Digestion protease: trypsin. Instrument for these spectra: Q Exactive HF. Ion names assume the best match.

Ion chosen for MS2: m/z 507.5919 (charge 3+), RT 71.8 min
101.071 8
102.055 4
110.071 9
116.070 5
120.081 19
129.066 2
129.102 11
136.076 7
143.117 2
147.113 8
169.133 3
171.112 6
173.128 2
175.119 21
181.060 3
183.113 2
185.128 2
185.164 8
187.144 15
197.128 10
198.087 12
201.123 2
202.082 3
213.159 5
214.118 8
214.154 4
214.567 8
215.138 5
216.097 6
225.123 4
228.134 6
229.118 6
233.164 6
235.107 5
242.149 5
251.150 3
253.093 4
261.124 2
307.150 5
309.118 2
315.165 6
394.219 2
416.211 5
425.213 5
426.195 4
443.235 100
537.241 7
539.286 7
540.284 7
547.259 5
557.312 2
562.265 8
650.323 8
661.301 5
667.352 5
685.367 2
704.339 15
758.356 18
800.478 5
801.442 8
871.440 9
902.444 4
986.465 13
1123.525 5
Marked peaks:
y1 +R: 175.119
y4 +GWE: 547.259
y5 +N: 661.301
y6 +P: 758.356
y7 +L: 871.440
y8 +D: 986.465
y9 +H: 1123.525
y9++: 562.265
y13++: 704.339
b2 +IG: 171.112
b3 +G: 228.134
b7: 650.323
a2: 143.117
internal-GGV: 214.118
Imm-E: 102.055
Imm-H: 110.071
Hits:
1. IGGVAHDLPNGWER (prob. 99%)
Chemical formula: C67H101N21O20
Mass error: +0.5 ppm
Share of listed intensity explained: 28%
Backbone bonds with an ion: 10 of 13
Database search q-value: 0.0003
Residues whose order the peaks leave open: V4-A5, G11-E13